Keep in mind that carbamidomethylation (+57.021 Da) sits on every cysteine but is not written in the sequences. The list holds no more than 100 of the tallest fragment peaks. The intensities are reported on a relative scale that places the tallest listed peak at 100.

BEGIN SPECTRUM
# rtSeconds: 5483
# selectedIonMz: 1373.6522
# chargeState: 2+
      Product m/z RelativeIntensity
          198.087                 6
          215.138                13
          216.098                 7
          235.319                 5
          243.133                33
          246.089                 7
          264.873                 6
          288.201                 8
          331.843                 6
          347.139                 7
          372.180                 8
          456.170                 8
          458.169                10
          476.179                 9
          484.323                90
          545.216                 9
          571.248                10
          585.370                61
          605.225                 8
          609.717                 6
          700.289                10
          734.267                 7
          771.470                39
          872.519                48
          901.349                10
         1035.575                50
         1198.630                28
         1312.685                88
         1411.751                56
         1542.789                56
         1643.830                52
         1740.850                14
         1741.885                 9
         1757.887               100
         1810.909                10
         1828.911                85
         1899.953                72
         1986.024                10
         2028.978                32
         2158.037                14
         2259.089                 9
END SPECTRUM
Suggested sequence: IEMNTEEAANTMVNYYTSVTPVLR
Confidence: 0.99
Other candidates: -
Formula: C118H188N30O41S2
Monoisotopic mass: 2745.2990 Da
Precursor error: -3.3 ppm
Backbone bonds with an ion: 18 of 23
Protein's organism: Homo sapiens
Neutral mass: 2745.290 Da
Residues the ladder does not order: I1-E2, M3-N4, S18-V19, P21-V22, L23-R24
Explained peaks: 288.201 [y2] | 484.323 [y4] | 585.370 [y5] | 771.470 [y7] | 872.519 [y8] | 1035.575 [y9] | 1198.630 [y10] | 1312.685 [y11] | 1411.751 [y12] | 1542.789 [y13] | 1643.830 [y14] | 1757.887 [y15] | 1828.911 [y16] | 1899.953 [y17] | 2028.978 [y18] | 2158.037 [y19] | 2259.089 [y20] | 243.133 [b2] | 1740.850 [y15-NH3] | 1810.909 [y16-H2O] | 571.248 [b5-H2O] | 700.289 [b6-H2O] | 901.349 [b8-NH3] | 215.138 [a2] | 198.087 [int. NT-H2O] | 216.098 [int. NT] | 246.089 [int. MN] | 347.139 [int. MNT] | 476.179 [int. EMNT]

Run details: The specimen is from Homo sapiens. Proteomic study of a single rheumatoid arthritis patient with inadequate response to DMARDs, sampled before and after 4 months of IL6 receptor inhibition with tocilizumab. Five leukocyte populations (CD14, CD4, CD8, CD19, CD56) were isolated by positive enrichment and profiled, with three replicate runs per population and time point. Recorded for this sample: clinical group: rheumatoid arthritis; material: CD14+ monocytes; treatment: tocilizumab; time: 4 months; method: LC-MS/MS Q Exactive. Fragmentation method: HCD.